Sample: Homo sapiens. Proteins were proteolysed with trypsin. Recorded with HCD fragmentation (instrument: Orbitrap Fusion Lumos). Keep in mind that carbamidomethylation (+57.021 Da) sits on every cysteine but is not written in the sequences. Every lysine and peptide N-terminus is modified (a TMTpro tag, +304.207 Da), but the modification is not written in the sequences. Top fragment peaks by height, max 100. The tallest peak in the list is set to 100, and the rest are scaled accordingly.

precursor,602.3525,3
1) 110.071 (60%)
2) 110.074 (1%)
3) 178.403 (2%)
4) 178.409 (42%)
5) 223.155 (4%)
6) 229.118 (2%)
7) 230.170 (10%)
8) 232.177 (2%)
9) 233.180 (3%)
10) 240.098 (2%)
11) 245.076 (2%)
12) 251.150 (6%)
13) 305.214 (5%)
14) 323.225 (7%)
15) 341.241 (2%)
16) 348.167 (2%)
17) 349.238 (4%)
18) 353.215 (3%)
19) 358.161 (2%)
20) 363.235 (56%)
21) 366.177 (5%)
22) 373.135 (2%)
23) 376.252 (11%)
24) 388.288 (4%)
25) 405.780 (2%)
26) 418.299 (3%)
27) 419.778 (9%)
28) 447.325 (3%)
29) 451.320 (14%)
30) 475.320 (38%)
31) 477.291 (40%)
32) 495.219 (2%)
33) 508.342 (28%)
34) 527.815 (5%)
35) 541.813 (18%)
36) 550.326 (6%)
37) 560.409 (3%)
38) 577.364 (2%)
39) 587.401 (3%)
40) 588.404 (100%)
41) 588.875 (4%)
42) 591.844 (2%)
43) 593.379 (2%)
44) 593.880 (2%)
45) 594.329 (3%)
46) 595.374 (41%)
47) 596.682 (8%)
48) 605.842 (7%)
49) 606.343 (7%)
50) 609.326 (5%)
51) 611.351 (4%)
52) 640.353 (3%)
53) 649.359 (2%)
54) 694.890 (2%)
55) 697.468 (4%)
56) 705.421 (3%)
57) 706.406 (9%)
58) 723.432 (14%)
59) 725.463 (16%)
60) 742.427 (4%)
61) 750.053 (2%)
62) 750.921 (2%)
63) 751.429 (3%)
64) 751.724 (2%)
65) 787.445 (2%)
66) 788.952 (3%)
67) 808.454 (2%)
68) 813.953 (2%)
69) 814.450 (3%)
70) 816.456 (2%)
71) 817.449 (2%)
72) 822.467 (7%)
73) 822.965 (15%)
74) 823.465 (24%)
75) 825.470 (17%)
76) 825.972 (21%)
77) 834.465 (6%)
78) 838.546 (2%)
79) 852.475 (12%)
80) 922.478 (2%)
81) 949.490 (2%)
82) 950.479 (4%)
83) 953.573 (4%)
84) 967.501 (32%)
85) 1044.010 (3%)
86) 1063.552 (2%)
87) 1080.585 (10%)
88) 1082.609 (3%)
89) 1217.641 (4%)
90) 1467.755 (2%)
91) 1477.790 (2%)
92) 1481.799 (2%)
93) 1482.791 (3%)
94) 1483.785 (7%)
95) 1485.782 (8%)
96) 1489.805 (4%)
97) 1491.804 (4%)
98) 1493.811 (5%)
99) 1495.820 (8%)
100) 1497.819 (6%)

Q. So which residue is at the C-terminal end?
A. K = lysine.

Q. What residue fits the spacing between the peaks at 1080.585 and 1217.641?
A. The two peaks differ by 137.056; this matches histidine (H), residue mass 137.059.

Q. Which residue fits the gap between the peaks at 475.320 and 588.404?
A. Gap of 113.084 observed, consistent with residue mass 113.084 for leucine or isoleucine (L/I).

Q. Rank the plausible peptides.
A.
- AVIHIDEQSGK (0.99)

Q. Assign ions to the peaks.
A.
ion	m/z
y1	451.32
y2	508.34
y3	595.37
y4	723.43
y5	852.48
y6	967.50
y7	1080.59
y8	1217.64
y8²⁺	609.33
b1	376.25
b2	475.32
b3	588.40
b4	725.46
b4²⁺	363.24
b5	838.55
b5²⁺	419.78
b6	953.57
b6²⁺	477.29
b7	1082.61
b7²⁺	541.81
b8²⁺	605.84
b9²⁺	649.36
y3-H2O	577.36
y4-H2O	705.42
y4-NH3	706.41
y4-H2O²⁺	353.22
y5-H2O	834.47
y6-H2O	949.49
y6-NH3	950.48
y7-NH3	1063.55
b9-H2O²⁺	640.35
a2	447.33
a3	560.41
a4	697.47
precursor-NH3³⁺	596.68
internal-IH-CO	223.16
internal-ID	229.12
internal-DE	245.08
internal-IH	251.15
internal-IDE	358.16
internal-HID	366.18
internal-DEQ	373.14
internal-HIDE	495.22
immonium H	110.07
cleaved tag	305.21
b8²⁺ 13C	606.34

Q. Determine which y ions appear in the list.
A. y1, y2, y3, y4, y5, y6, y7 and y8.

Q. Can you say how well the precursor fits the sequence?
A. Theoretical m/z 602.3519; mass error +0.9 ppm.

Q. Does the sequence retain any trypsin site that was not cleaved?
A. No missed cleavages.

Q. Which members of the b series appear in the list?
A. b1, b2, b3, b4, b5, b6, b7, b8 and b9.